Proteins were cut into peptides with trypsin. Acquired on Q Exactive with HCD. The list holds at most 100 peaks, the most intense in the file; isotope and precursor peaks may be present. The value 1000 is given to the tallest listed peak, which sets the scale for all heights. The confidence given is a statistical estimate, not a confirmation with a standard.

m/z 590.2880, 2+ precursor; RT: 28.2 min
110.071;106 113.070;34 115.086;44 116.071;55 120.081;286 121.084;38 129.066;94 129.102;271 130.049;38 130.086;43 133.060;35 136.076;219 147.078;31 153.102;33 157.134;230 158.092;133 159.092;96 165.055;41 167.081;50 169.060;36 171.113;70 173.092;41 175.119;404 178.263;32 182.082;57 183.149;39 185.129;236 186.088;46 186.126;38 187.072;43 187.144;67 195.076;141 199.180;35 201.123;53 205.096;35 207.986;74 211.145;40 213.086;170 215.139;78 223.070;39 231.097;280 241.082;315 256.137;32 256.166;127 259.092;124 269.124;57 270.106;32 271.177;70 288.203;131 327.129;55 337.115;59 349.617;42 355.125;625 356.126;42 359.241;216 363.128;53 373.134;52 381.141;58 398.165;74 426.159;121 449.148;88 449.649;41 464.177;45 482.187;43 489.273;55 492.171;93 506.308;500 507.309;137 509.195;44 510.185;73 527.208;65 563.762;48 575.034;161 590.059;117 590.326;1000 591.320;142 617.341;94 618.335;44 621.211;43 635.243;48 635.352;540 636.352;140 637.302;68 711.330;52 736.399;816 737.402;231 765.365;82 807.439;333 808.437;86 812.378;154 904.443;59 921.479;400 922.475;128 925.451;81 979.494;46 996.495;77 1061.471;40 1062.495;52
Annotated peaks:
- y1, 175.119
- y2, 288.203
- y3, 359.241
- y4, 506.308
- y5, 635.352
- y6, 736.399
- y7, 807.439
- y8, 921.479
- b2, 259.092
- b3, 373.134
- y1-NH3, 158.092
- y2-NH3, 271.177
- y5-H2O, 617.341
- b2-H2O, 241.082
- b3-H2O, 355.125
- b4-H2O, 426.159
- b5-H2O, 527.208
- a2, 231.097
- internal-AI-CO, 157.134
- internal-AT, 173.092
- internal-AI, 185.129
- internal-NA, 186.088
- imm. F, 120.081
- imm. F M+1, 121.084
- b3-H2O M+1, 356.126
- y4 M+1, 507.309
- y5 M+1, 636.352
- y6 M+1, 737.402
- y7 M+1, 808.437
- y8 M+1, 922.475
Peptide: EENATEFAIR 99%
Formula: C50H78N14O19; Share of listed intensity explained: 55%; Bond coverage: 8 of 9; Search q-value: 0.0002; Neutral mass: 1178.561 Da; Order taken from the database: none